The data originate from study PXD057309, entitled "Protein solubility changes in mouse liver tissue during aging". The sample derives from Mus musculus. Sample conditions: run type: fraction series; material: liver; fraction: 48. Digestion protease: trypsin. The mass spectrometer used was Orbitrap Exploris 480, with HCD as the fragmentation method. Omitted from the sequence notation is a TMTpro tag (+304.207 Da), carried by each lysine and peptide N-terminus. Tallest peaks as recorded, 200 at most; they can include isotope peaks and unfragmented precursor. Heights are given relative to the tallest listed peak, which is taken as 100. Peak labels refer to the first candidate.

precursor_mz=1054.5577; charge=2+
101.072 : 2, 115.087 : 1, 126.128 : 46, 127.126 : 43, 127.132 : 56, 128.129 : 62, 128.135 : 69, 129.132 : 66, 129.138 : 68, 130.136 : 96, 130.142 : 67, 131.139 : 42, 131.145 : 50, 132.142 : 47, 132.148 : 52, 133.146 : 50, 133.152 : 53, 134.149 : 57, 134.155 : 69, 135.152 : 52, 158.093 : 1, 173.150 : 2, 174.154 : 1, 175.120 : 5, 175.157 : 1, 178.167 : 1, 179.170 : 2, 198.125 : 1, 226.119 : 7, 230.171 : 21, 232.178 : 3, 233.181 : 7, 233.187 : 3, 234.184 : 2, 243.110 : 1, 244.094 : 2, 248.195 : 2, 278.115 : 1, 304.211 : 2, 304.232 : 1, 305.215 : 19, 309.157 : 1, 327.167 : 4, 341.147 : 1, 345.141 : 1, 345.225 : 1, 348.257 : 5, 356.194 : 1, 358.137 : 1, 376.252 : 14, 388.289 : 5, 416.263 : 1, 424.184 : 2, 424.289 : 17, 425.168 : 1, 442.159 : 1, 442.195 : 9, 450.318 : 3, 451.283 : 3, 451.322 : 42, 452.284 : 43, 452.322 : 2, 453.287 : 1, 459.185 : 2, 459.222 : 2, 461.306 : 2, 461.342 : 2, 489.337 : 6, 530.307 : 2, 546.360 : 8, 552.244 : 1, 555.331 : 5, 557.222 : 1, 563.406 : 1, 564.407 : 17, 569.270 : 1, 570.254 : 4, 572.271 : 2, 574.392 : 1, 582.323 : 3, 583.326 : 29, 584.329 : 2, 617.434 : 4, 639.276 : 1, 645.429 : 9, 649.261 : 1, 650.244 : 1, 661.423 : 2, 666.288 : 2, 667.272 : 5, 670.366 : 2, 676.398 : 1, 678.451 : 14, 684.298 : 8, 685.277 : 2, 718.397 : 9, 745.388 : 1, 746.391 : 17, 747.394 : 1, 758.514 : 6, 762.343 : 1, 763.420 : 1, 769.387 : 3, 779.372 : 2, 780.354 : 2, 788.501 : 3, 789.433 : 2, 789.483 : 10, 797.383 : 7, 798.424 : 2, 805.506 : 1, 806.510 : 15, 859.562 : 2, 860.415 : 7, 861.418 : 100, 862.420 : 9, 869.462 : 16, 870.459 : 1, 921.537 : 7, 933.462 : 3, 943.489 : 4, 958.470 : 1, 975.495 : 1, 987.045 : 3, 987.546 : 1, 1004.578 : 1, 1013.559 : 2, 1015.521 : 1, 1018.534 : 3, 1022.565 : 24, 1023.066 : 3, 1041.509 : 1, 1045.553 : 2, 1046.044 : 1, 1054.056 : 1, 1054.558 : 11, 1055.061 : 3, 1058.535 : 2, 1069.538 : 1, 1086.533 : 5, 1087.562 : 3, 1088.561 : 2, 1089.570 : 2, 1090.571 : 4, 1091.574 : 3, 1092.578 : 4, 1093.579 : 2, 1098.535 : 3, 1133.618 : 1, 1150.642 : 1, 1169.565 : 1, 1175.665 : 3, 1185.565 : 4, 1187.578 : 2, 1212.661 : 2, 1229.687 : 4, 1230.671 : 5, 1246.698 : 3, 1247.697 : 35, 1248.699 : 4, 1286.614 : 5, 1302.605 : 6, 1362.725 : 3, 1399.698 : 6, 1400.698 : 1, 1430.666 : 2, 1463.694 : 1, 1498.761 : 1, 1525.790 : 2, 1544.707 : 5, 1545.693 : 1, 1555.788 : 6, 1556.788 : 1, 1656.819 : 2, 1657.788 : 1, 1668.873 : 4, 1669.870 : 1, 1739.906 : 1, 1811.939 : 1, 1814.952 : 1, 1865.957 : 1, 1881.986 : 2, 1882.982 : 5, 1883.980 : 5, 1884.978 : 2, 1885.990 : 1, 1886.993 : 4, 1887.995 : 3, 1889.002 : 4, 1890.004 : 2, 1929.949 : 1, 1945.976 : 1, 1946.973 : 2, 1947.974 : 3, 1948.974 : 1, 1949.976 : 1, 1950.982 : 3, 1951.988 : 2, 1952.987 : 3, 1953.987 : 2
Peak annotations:
m/z 101.072: Imm-Q
m/z 126.128: tag reporter
m/z 127.126: tag reporter
m/z 127.132: tag reporter
m/z 128.129: tag reporter
m/z 128.135: tag reporter
m/z 129.132: tag reporter
m/z 129.138: tag reporter
m/z 130.136: tag reporter
m/z 130.142: tag reporter
m/z 131.139: tag reporter
m/z 131.145: tag reporter
m/z 132.142: tag reporter
m/z 132.148: tag reporter
m/z 133.146: tag reporter
m/z 133.152: tag reporter
m/z 134.149: tag reporter
m/z 134.155: tag reporter
m/z 135.152: tag reporter
m/z 198.125: internal PQ-CO
m/z 226.119: internal PQ
m/z 243.110: internal QN
m/z 244.094: internal DQ
m/z 305.215: tag ion
m/z 309.157: internal PQT-H2O
m/z 327.167: internal PQT
m/z 341.147: internal DPQ
m/z 345.141: internal QTD
m/z 356.194: internal QNI
m/z 358.137: internal DQN
m/z 424.289: a(1)
m/z 442.195: internal DPQT
m/z 451.322: y(1)
m/z 452.284: b(1)
m/z 452.322: y(1) isotope
m/z 453.287: b(1) isotope
m/z 459.185: internal TDQN
m/z 555.331: a(2)
m/z 564.407: y(2)
m/z 570.254: internal PQTDQ
m/z 583.326: b(2)
m/z 584.329: b(2) isotope
m/z 661.423: y(3)-NH3
m/z 678.451: y(3)
m/z 684.298: internal PQTDQN
m/z 718.397: a(3)
m/z 746.391: b(3)
m/z 747.394: b(3) isotope
m/z 788.501: y(4)-H2O
m/z 789.483: y(4)-NH3
m/z 806.510: y(4)
m/z 861.418: b(4)
m/z 862.420: b(4) isotope
m/z 921.537: y(5)
m/z 958.470: b(5)
m/z 1004.578: y(6)-H2O
m/z 1045.553: prec-H2O^2
m/z 1054.558: prec^2
m/z 1055.061: prec^2 isotope
m/z 1058.535: a(6)
m/z 1086.533: b(6)
m/z 1133.618: y(7)-NH3
m/z 1150.642: y(7)
m/z 1169.565: b(7)-H2O
m/z 1187.578: b(7)
m/z 1229.687: y(8)-H2O
m/z 1230.671: y(8)-NH3
m/z 1247.697: y(8)
m/z 1248.699: y(8) isotope
m/z 1302.605: b(8)
m/z 1362.725: y(9)
m/z 1430.666: b(9)
m/z 1525.790: y(10)
m/z 1544.707: b(10)
m/z 1656.819: y(11)
m/z 1657.788: b(11)
Putative IDs: {"FMYDPQTDQNIK": "99%"}
Mods: only the fixed ones
Monoisotopic mass: 2107.0905 Da
Intensity explained: 81%
Bonds covered: 11 of 11
Protein match: Ubiquitin carboxyl-terminal hydrolase 7 (Usp7, Q6A4J8)
Protein positions: 410-421
Precursor neutral mass: 2107.101 Da
Order not fixed by the main ion series: none